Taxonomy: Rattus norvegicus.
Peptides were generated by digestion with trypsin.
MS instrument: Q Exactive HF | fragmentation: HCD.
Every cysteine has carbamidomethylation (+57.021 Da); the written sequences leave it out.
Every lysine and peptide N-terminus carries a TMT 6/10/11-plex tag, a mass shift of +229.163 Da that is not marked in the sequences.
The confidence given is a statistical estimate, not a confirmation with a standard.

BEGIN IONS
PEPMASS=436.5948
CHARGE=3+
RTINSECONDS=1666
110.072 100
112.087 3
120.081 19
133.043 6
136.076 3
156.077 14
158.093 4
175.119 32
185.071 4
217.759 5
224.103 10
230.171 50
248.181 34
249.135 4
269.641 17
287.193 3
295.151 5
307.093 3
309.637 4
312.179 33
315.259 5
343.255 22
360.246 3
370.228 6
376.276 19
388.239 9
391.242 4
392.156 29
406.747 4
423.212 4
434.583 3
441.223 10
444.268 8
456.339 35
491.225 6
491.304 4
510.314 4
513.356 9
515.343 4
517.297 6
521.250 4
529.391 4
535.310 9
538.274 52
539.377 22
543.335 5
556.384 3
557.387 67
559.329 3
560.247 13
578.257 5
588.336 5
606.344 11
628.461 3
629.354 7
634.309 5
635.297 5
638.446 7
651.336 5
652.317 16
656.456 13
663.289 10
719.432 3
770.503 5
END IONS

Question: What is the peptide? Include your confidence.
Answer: {"LLTVNPEHR": "99%"}

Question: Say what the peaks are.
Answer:
imm H 110.072
b3 557.387
y4 538.274
intact tag 230.171
b2 456.339
y2 312.179
y1 175.119
b3-H2O 539.377
b1 343.255
y4(2+) 269.641
y5 652.317
b4 656.456
y3 441.223
b4-H2O 638.446
b5 770.503
y5-H2O 634.309
a1 315.259
y5-NH3 635.297
y2-NH3 295.151
y3-H2O 423.212
y4-NH3 521.250
y1-NH3 158.093
a3 529.391
imm R-NH3 112.087
a4 628.461

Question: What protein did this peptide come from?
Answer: Serine/threonine-protein kinase 32C (Stk32c, D4A3D9), residues 344 to 352.